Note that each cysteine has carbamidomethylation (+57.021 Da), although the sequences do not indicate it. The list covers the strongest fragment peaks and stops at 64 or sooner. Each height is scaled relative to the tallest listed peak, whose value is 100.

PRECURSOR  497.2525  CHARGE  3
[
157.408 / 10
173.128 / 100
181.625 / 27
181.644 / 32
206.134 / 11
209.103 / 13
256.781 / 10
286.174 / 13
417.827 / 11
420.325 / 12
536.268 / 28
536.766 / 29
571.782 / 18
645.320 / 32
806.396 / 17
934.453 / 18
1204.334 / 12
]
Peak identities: 806.396 y7 | 934.453 y8 +Q | 536.268 y9²⁺ +H | 571.782 y10²⁺ +A | 645.320 y11²⁺ +F | 173.128 a2 | 209.103 internal AH | 536.766 y9²⁺+i
Peptide call: SLFAHQDSIMNVK (highly likely)
Modified residues: none | Elemental formula: C65H104N18O20S | Precursor error: -2.6 ppm | Explained intensity: 65% | Backbone bonds with an ion: 5 of 12 | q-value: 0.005 | Taxon: Saccharomyces cerevisiae | Neutral mass: 1488.736 Da

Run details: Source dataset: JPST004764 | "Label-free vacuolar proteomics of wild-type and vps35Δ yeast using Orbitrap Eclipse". Source organism: Saccharomyces cerevisiae. Sample conditions: strain: BY4741; material: isolated vacuoles; genotype: vps35 deletion; time: stationary phase. The proteins underwent trypsin digestion. Run on Orbitrap Eclipse, fragmented with HCD.